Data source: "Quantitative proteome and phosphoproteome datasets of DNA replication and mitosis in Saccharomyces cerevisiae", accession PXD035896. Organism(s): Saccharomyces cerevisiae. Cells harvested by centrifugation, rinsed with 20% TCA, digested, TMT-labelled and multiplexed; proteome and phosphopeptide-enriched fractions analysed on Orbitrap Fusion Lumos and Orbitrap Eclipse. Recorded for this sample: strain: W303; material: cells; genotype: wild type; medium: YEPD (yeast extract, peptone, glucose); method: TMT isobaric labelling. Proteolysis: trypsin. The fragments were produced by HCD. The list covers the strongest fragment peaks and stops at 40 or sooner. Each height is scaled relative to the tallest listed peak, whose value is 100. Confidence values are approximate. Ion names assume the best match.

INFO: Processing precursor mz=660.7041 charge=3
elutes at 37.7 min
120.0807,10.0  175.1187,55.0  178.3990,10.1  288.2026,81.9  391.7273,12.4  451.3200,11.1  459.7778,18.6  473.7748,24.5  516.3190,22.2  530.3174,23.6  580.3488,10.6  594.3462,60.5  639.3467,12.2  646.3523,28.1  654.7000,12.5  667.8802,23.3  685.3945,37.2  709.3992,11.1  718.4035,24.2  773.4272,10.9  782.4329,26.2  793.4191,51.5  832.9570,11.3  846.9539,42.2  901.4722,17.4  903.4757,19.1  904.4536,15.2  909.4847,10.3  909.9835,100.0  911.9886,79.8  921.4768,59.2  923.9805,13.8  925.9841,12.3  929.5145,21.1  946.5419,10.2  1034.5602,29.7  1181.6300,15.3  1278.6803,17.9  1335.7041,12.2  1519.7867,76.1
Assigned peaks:
y2 288.2026
y13 1519.7867
b8^2 594.3462
y7 921.4768
y1 175.1187
y6 793.4191
b12^2 846.9539
b4-17 685.3945
y8 1034.5602
y5 646.3523
b11^2 782.4329
b6^2 473.7748
b10^2 718.4035
b7^2 530.3174
b9^2 667.8802
b6-17 929.5145
y7-18 903.4757
y10 1278.6803
y9 1181.6300
y7-17 904.4536
p-18^3 654.7000
b5-17^2 391.7273
y11 1335.7041
b10-18^2 709.3992
b11-18^2 773.4272
b6 946.5419
immonium F 120.0807
Assignment: [TMTpro]-RPSGPFIQFTQEIR
Estimated confidence: high, 99%
Calculated mass: 1979.0913 Da | Precursor error: -0.4 ppm | Share of listed intensity explained: 71% | Backbone bonds with an ion: 12 of 13 | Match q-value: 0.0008 | From protein: Intrastrand cross-link recognition protein (IXR1, P33417) | Protein positions: 436-449 | Species: Saccharomyces cerevisiae | Order not fixed by the main ion series: P2-S3